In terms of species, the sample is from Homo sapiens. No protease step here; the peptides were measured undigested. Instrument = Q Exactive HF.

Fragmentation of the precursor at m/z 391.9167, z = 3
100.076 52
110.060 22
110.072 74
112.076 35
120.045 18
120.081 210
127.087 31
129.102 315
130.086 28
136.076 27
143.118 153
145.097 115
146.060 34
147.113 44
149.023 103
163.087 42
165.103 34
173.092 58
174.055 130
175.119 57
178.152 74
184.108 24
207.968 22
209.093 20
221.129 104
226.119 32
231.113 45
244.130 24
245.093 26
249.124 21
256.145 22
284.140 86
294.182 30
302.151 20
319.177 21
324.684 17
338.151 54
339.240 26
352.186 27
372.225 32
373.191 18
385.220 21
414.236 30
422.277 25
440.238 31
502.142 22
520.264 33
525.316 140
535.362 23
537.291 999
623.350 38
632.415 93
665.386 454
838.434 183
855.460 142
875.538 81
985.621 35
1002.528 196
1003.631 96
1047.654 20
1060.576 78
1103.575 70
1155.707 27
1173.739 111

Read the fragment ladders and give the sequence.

Precursor m/z = 391.9167, charge = 3+, neutral mass = 1172.728 Da.

From a start of water plus a proton (19.018), the y ions read from the C-terminal end:
y1 147.113: +128.095 = K
y2 294.182: +147.069 = F
y3 422.277: +128.095 = K
y4 535.362: +113.085 = L/I
y5 632.415: +97.053 = P
y7 875.538: +243.123 = a mass that would fit D + K, or R + S
y8 1003.631: +128.093 = K
Remainder from the last y ion to MH+: 170.10 = a mass that would fit A + V, or G + L/I

Combined: <170.10>K<243.123>PLKFK. These steps give only the mass of each gap. L is written for L/I.

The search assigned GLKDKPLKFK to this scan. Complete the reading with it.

Gap 170.10 -> GL (170.106)
Gap 243.123 -> DK (243.122)
The peptide's calculated mass is 1172.728 Da.

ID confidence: 99%
What each peak is: 129.102 (y1-H2O); 120.081 (imm. F); 143.118 (a2); 1173.739 (precursor); 1003.631 (y8); 632.415 (y5); 875.538 (y7); 147.113 (y1); 985.621 (y8-H2O); 294.182 (y2); 414.236 (b4); 130.086 (y1-NH3); 422.277 (y3); 535.362 (y4)